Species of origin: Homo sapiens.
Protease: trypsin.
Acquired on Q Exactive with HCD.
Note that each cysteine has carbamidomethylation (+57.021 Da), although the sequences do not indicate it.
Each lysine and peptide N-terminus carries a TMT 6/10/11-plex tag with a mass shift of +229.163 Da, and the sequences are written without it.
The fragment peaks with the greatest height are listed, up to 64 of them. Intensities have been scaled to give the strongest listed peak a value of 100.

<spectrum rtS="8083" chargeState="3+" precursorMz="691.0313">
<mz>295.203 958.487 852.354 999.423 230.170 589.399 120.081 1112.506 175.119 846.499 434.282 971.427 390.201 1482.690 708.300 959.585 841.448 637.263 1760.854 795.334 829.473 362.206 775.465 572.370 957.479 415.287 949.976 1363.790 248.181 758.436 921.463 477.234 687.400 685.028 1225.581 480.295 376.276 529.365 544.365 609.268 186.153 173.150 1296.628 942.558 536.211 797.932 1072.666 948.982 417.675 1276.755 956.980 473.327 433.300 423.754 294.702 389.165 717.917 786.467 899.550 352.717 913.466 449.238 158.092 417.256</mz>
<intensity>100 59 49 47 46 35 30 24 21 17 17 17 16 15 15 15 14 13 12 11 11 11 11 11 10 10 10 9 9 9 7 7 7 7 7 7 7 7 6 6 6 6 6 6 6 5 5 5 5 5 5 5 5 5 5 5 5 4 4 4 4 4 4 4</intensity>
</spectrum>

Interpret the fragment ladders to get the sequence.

Neutral precursor mass: 2070.072 Da, from m/z 691.0313 at charge 3+.

With water plus a proton (19.018) as the starting point, the y ladder from the C-terminus reads:
y1 175.119: +156.101 = R
y3 589.399: +414.280 = a gap that could be G + K(+229.16)
y ion 775.465: +186.066 = a gap that could be W, or A + D, or E + G
y ion 846.499: +71.034 = A
y ion 959.585: +113.086 = L/I
y ion 1072.666: +113.081 = L/I
y ion 1276.755: +204.089 = a gap that could be F + G
y ion 1363.790: +87.035 = S
MH+ exceeds the last y ion by 707.29, corresponding to a gap of unknown composition

b ladder from the N-terminus, baseline proton = 1.007:
b1 390.201: +389.194 = C(+57.02) with the terminal +229.16
b2 477.234: +87.033 = S
b3 637.263: +160.029 = C(+57.02)
b4 708.300: +71.037 = A
b5 795.334: +87.034 = S
b6 852.354: +57.020 = G
b7 999.423: +147.069 = F
b8 1112.506: +113.083 = L/I
b9 1225.581: +113.075 = L/I
b10 1296.628: +71.047 = A
b ion 1482.690: +186.062 = a gap that could be W, or A + D, or E + G
Step from the last b ion to MH+ less water: 570.38 = a gap of unknown composition

These steps get as far as CSCASGFLLA(186.062 Da)(414.280 Da)R, leaving the gaps open. L stands for leucine or isoleucine, which have the same mass.

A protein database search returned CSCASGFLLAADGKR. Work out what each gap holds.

The gap of 186.062 is AD, calculated 186.064.
The gap of 414.280 is GK[TMT6plex], calculated 414.279.
Calculated mass 2070.076 Da; observed 2070.072 Da.

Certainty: 99%
Explained peaks: 120.081 is imm F, 158.092 is y1-NH3, 175.119 is y1, 230.170 is cleaved tag, 295.203 is y3++, 352.717 is y4++, 362.206 is a1, 390.201 is b1, 415.287 is internal GK, 423.754 is y6++, 449.238 is a2, 477.234 is b2, 480.295 is y7++, 572.370 is y3-NH3, 589.399 is y3, 609.268 is a3, 637.263 is b3, 685.028 is parent-H2O+++, 687.400 is y4-NH3, 708.300 is b4, 717.917 is y12++, 758.436 is y5-NH3, 775.465 is y5, 795.334 is b5, 797.932 is y13++, 829.473 is y6-NH3, 841.448 is y14++, 846.499 is y6, 852.354 is b6, 942.558 is y7-NH3, 948.982 is b14++, 959.585 is y7, 971.427 is a7, 999.423 is b7, 1072.666 is y8, 1112.506 is b8, 1225.581 is b9, 1276.755 is y10, 1296.628 is b10, 1363.790 is y11, 1482.690 is b12